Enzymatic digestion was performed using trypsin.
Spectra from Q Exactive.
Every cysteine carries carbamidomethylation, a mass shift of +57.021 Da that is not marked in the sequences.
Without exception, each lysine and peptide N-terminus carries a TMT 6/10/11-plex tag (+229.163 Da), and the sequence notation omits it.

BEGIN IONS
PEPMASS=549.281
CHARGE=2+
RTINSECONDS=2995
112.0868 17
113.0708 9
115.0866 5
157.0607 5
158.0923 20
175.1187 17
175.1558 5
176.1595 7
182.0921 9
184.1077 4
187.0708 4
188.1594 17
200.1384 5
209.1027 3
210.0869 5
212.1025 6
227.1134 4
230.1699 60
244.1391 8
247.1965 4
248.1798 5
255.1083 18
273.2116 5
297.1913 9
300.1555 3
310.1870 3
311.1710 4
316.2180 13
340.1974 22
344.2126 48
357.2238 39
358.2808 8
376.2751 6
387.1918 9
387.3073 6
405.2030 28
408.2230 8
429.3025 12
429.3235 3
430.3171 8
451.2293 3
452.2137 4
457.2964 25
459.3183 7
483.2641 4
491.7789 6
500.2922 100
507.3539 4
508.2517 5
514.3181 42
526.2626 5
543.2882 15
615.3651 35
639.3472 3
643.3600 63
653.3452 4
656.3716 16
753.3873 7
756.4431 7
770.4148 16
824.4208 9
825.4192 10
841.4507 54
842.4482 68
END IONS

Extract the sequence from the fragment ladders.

The precursor m/z of 549.281 at charge 2+ translates to a neutral mass of 1096.547 Da.

b ions read from the N-terminal end; the starting point is a proton (1.007):
b1 344.2126: +343.2053 = N with the terminal +229.16
b2 457.2964: +113.0838 = L/I
b3 514.3181: +57.0217 = G
b4 643.3600: +129.0419 = E
b5 756.4431: +113.0831 = L/I
From the final b ion to the whole peptide (MH+ minus water): 323.10 = a gap (could be C(+57.02) + Y, in either order)

What the steps support is NLGEL<gap 323.10>; they leave the rest open. Any L could be I.

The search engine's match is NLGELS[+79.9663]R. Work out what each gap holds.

323.10: S[+79.9663]R, 323.099 by calculation
Its calculated mass is 1096.548 Da, and the precursor gives 1096.547.

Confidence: very high, 99%
Peak identities: 112.09 imm R-NH3 | 158.09 y(1)-NH3 | 175.12 y(1) | 187.07 internal-GE | 230.17 intact tag | 244.14 y(2)-H3PO4 | 300.16 internal-LGE | 316.22 a(1) | 344.21 b(1) | 357.22 y(3)-H3PO4 | 429.30 a(2) | 457.30 b(2) | 500.29 precursor-H3PO4(2+) | 514.32 b(3) | 543.29 y(5)-H3PO4 | 615.37 a(4) | 643.36 b(4) | 656.37 y(6)-H3PO4 | 756.44 b(5)